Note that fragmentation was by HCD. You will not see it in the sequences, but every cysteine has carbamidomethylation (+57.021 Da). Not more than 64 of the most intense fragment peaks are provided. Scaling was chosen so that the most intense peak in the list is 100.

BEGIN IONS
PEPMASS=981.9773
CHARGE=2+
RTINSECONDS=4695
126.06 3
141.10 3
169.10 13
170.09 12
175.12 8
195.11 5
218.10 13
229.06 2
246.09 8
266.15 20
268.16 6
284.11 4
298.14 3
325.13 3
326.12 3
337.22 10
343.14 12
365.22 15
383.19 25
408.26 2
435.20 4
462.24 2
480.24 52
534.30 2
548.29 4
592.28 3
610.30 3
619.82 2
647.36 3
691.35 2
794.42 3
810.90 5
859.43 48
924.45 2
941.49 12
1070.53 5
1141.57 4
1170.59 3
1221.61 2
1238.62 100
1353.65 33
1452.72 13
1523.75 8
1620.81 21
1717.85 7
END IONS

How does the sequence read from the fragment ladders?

The precursor at m/z 981.9773 with charge 2+ has a neutral mass of 1961.940 Da.

We read the y series from the C-terminus, starting from water plus a proton (19.018):
y1 175.12: +156.10 = R
y3 435.20: +260.08 = a gap that may be E + M (this step gives no order)
y4 548.29: +113.09 = L/I
y5 647.36: +99.07 = V
y6 794.42: +147.06 = F
y7 941.49: +147.07 = F
y8 1070.53: +129.04 = E
y9 1141.57: +71.04 = A
y10 1238.62: +97.05 = P
y11 1353.65: +115.03 = D
y12 1452.72: +99.07 = V
y13 1523.75: +71.03 = A
y14 1620.81: +97.06 = P
y15 1717.85: +97.04 = P
Remainder from the last y ion to MH+: 245.10 = a gap that may be M + N (this step gives no order)

b ions, from the N-terminus, starting at a proton (1.007):
b2 246.09: +245.08 = a gap that may be M + N (this step gives no order)
b3 343.14: +97.05 = P
b? 610.30: +267.16 = a stretch of undetermined residues

Partial sequence: (245.08 Da)PPAVDPAEFFVL(260.08 Da)R. Mass does not tell L from I, so L stands for either.

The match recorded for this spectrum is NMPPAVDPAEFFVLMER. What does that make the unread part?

NM accounts for the 245.08 gap (calc. 245.083).
ME accounts for the 260.08 gap (calc. 260.083).
Its calculated mass is 1961.938 Da, and the precursor gives 1961.940.

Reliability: 0.99
Peak annotations: 141.10 -> internal PA-CO; 169.10 -> internal PA; 175.12 -> y1; 195.11 -> internal PP; 218.10 -> a2; 229.06 -> b2-NH3; 246.09 -> b2; 266.15 -> internal PPA; 268.16 -> internal PAV; 298.14 -> internal PAE; 325.13 -> b3-H2O; 326.12 -> b3-NH3; 343.14 -> b3; 365.22 -> internal PPAV; 383.19 -> internal PAVD; 435.20 -> y3; 480.24 -> internal PPAVD; 548.29 -> y4; 592.28 -> internal PAEFF; 610.30 -> b6; 619.82 -> y10++; 647.36 -> y5; 691.35 -> internal PAEFFV; 794.42 -> y6; 810.90 -> y14++; 859.43 -> y15++; 941.49 -> y7; 1070.53 -> y8; 1141.57 -> y9; 1238.62 -> y10; 1353.65 -> y11; 1452.72 -> y12; 1523.75 -> y13; 1620.81 -> y14; 1717.85 -> y15